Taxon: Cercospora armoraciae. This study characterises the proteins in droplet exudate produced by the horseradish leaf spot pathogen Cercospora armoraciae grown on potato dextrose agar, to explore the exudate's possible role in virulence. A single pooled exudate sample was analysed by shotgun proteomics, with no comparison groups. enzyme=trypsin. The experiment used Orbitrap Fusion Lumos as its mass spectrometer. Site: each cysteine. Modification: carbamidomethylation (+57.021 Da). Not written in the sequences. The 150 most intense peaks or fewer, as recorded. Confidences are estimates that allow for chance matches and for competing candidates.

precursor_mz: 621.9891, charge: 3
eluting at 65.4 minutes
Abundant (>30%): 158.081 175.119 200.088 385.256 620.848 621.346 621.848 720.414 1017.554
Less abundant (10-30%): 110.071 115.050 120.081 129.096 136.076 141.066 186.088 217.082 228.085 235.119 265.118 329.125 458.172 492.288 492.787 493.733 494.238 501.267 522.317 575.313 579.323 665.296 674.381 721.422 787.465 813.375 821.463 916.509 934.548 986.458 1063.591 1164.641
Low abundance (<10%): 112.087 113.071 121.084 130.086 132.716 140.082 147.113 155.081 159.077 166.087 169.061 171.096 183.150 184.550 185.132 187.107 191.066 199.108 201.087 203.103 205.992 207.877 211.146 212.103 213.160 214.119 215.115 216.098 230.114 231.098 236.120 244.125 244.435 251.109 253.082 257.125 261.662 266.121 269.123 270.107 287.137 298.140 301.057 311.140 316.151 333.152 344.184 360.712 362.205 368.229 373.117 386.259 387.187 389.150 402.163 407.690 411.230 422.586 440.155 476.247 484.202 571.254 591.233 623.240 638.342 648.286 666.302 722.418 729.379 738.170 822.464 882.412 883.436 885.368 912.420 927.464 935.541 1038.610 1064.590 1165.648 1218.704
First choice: NATDVAQTELTPTHPIR - near certain
Mods: none; Formula: C79H130N24O28; Calculated mass: 1862.9486 Da; Intensity explained: 28%; Bonds covered: 11 of 16; Measured neutral mass: 1862.945 Da; Order taken from the database: N1-A2, V5-Q7, P12-T13, P15-I16
Identified fragments:
y1+ +R 175.119
y3+ +PI 385.256
y4+ +H 522.317
y4++ 261.662
y6+ +PT 720.414
y6++ 360.712
y7+ +T 821.463
y8+ +L 934.548
y9+ +E 1063.591
y10+ +T 1164.641
b2+ +NA 186.088
b3+ +T 287.137
b4+ +D 402.163
y3-NH3+ 368.229
y11-NH3++ 638.342
b2-NH3+ 169.061
b3-H2O+ 269.123
b3-NH3+ 270.107
b5-NH3+ 484.202
int TDV-H2O 298.140
int TDV 316.151
int TEL 344.184
int ATDV 387.187
imm H 110.071
imm R-NH3 112.087
y3+ M+1 386.259
y6+ M+1 721.422
y7+ M+1 822.464
y9+ M+1 1064.590
y10+ M+1 1165.648